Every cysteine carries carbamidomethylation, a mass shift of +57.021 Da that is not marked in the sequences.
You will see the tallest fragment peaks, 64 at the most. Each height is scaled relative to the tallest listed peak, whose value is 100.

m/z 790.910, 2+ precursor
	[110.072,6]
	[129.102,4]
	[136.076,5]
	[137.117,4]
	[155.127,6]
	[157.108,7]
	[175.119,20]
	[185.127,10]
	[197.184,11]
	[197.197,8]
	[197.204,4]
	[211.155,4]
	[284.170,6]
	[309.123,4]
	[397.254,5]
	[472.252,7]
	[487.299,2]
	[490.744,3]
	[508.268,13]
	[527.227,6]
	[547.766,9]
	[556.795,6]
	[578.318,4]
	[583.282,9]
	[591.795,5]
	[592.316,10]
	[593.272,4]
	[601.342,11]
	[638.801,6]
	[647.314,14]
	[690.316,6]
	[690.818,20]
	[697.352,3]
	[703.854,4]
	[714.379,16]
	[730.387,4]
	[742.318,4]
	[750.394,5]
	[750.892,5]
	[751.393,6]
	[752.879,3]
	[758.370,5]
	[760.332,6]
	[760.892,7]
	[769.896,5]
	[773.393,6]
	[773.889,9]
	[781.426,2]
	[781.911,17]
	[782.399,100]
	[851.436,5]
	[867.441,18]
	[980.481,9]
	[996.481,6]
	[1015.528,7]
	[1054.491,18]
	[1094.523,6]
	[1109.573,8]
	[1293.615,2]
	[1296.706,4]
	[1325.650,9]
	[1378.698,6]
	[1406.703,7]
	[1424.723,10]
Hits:
  RVSELEHENAQLR [near certain, 99%]
Modifications: none
Monoisotopic mass: 1579.8067 Da
Precursor neutral mass: 1579.805 Da
Order taken from the database: S3-E4
Marked peaks: 175.119 y1; 487.299 y4; 601.342 y5; 730.387 y6; 867.441 y7; 996.481 y8; 1109.573 y9; 1325.650 y11; 1424.723 y12; 472.252 b4; 714.379 b6; 851.436 b7; 980.481 b8; 490.744 b8^2+; 1094.523 b9; 547.766 b9^2+; 583.282 b10^2+; 1293.615 b11; 647.314 b11^2+; 1406.703 b12; 703.854 b12^2+; 157.108 y1-18; 697.352 b6-17; 638.801 b11-17^2+; 781.911 precursor-18^2+; 782.399 precursor-17^2+; 110.072 imm. H

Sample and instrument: Organism(s): Homo sapiens. Recorded for this sample: strain: HEK293; material: cells; extract: total proteome; method: SILAC labelling; fraction: 11. Proteins were cut into peptides with trypsin. The data were collected using HCD fragmentation.